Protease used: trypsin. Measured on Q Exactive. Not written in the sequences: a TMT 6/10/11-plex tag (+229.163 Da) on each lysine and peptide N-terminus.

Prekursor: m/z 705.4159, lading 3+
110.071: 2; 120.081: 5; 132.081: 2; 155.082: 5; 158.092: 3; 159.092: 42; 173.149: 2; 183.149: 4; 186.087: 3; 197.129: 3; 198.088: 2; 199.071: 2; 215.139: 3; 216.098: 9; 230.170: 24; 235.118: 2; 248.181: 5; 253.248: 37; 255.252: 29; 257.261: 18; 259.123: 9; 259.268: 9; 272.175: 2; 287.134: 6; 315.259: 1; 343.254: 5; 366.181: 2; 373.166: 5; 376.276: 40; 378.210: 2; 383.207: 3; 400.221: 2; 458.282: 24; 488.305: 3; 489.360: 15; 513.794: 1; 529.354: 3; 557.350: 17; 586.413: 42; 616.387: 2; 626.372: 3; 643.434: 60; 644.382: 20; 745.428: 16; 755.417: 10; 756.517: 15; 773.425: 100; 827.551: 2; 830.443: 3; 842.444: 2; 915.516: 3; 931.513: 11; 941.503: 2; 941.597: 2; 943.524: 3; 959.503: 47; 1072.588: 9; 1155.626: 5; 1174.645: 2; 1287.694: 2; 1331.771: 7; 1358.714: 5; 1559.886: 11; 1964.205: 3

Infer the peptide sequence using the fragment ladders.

The neutral mass calculated from the precursor m/z 705.4159 and charge 3+ is 2113.226 Da.

y ions, from the C-terminus, starting at water plus a proton (19.018):
y1 376.276: +357.258 = K(+229.16)
y2 489.360: +113.084 = L/I
y3 586.413: +97.053 = P
y4 643.434: +57.021 = G
y5 756.517: +113.083 = L/I
y6 827.551: +71.034 = A
y7 941.597: +114.046 = N
Spacing between the final y ion and MH+: 1172.64 = a gap of unknown composition

With a proton (1.007) as the starting point, the b ladder from the N-terminus reads:
b1 343.254: +342.247 = L/I with the terminal +229.16
b2 458.282: +115.028 = D
b3 557.350: +99.068 = V
b4 644.382: +87.032 = S
b5 773.425: +129.043 = E
b6 959.503: +186.078 = W
b7 1072.588: +113.085 = L/I
b 1358.714: +286.126 = a gap of unknown composition

Across the two ladders, b 1072.588 to the complement of y 941.597: 101.06 = T

The spectrum is assigned to LDVSEWLTNALGPLK, calculated mass 2113.219 Da. Telling L from I takes more than these masses.

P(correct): 99%
Identified fragments: y1 376.276, y2 489.360, y3 586.413, y4 643.434, y5 756.517, y6 827.551, y7 941.597, b1 343.254, b2 458.282, b3 557.350, b4 644.382, b5 773.425, b6 959.503, b7 1072.588, b10 1358.714, b4-H2O 626.372, b5-H2O 755.417, b8-H2O 1155.626, a1 315.259, a3 529.354, a4 616.387, a5 745.428, a6 931.513, GP internal 155.082, NA-CO internal 158.092, NA internal 186.087, LT-H2O internal 197.129, TN-H2O internal 198.088, LT internal 215.139, TN internal 216.098, TNA internal 287.134, LTNA internal 400.221, imm(W) 159.092, whole tag 230.170